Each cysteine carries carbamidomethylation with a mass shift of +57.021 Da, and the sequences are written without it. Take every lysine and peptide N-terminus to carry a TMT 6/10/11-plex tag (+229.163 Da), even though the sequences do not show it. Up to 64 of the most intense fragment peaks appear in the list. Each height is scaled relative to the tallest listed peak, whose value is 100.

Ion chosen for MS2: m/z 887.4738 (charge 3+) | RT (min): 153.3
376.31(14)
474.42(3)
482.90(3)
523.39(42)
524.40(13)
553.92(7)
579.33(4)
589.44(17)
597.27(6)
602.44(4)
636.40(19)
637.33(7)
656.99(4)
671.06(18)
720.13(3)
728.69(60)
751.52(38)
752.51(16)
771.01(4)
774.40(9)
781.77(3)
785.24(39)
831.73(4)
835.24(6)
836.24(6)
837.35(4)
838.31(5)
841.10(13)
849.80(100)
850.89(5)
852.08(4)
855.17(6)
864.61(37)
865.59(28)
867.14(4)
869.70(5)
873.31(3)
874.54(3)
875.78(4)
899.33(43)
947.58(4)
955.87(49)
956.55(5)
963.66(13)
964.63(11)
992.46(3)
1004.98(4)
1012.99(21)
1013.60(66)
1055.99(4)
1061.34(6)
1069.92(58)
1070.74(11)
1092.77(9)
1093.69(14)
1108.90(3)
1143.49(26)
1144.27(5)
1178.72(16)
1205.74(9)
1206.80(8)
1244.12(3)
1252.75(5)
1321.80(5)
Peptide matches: {"NTHATTHNAYDLEVIDIFK": "almost certain, 99%"}
Elemental formula: C114[13C]8H188N28[15N]2O36; Matched intensity: 68%; Cleavages seen: 12 of 18; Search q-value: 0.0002; Protein's organism: Homo sapiens; Observed mass: 2659.400 Da; Residues whose order the peaks leave open: N1-H7
Peak assignments:
376.31(14) y1
474.42(3) unassigned
482.90(3) unassigned
523.39(42) y2
524.40(13) y2 isotope
553.92(7) b8++
579.33(4) unassigned
589.44(17) b9++
597.27(6) unassigned
602.44(4) unassigned
636.40(19) y3 or b4-NH3
637.33(7) unassigned
656.99(4) unassigned
671.06(18) b10++
720.13(3) unassigned
728.69(60) b11++
751.52(38) y4
752.51(16) y4 isotope
771.01(4) unassigned
774.40(9) unassigned
781.77(3) unassigned
785.24(39) b12++
831.73(4) unassigned
835.24(6) y12++
836.24(6) unassigned
837.35(4) unassigned
838.31(5) unassigned
841.10(13) unassigned
849.80(100) b13++
850.89(5) unassigned
852.08(4) unassigned
855.17(6) unassigned
864.61(37) y5
865.59(28) unassigned
867.14(4) unassigned
869.70(5) unassigned
873.31(3) unassigned
874.54(3) unassigned
875.78(4) unassigned
899.33(43) b14++
947.58(4) unassigned
955.87(49) b15++
956.55(5) unassigned
963.66(13) y6
964.63(11) unassigned
992.46(3) b7
1004.98(4) unassigned
1012.99(21) b16++
1013.60(66) unassigned
1055.99(4) unassigned
1061.34(6) unassigned
1069.92(58) b17++
1070.74(11) unassigned
1092.77(9) y7
1093.69(14) unassigned
1108.90(3) unassigned
1143.49(26) b18++
1144.27(5) unassigned
1178.72(16) unassigned
1205.74(9) y8
1206.80(8) y8 isotope
1244.12(3) unassigned
1252.75(5) unassigned
1321.80(5) unassigned

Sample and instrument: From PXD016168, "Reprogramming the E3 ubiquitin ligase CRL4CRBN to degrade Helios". The biological source of the sample is Homo sapiens. Sample details: run type: fraction series; strain: Jurkat; material: cells; health: T-cell acute lymphoblastic leukemia cell line; time: 4 hours; tmt channels: vehicle (DMSO) x3, ALV1 1 µM, ALV2 1 µM; fraction: 22. Digestion enzyme: trypsin. Acquisition details: instrument Orbitrap Fusion Lumos, fragmentation CID. Fragments were measured at unit resolution, so match them within 0.5 m/z.